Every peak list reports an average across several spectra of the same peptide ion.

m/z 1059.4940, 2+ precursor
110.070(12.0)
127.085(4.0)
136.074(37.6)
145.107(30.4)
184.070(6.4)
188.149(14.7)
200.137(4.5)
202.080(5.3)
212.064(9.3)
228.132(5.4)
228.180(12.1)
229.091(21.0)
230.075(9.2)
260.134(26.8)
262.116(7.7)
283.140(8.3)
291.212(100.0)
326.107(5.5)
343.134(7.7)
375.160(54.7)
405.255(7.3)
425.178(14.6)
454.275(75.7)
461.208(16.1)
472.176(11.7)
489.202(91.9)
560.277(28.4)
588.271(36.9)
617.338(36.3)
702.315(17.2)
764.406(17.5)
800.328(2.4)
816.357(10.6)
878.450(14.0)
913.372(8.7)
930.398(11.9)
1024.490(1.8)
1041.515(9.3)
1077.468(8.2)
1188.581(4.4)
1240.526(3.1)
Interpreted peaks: 136.074 -> immonium Y; 145.107 -> intact tag; 202.080 -> int DN-CO; 229.091 -> int NN; 230.075 -> int DN; 260.134 -> b1; 262.116 -> int NF; 291.212 -> y1; 343.134 -> int NNN; 375.160 -> b2; 425.178 -> int NFY; 454.275 -> y2; 461.208 -> a3; 472.176 -> b3-NH3; 489.202 -> b3; 560.277 -> a4; 588.271 -> b4; 617.338 -> y3; 702.315 -> b5; 764.406 -> y4; 816.357 -> b6; 878.450 -> y5; 913.372 -> b7-NH3; 930.398 -> b7; 1024.490 -> y6-NH3; 1041.515 -> y6; 1077.468 -> b8; 1188.581 -> y7; 1240.526 -> b9
Ranked matches: {"(+144.10)-DDNVNNNFYNFYYK(+144.10)": 0.99}
Mods: an iTRAQ 4-plex tag on the N-terminus and an iTRAQ 4-plex tag on K14 | Calculated mass: 2116.9734 Da | Cleavages seen: 13 of 13

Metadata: This sample is of Plasmodium falciparum origin. Fragmented using HCD.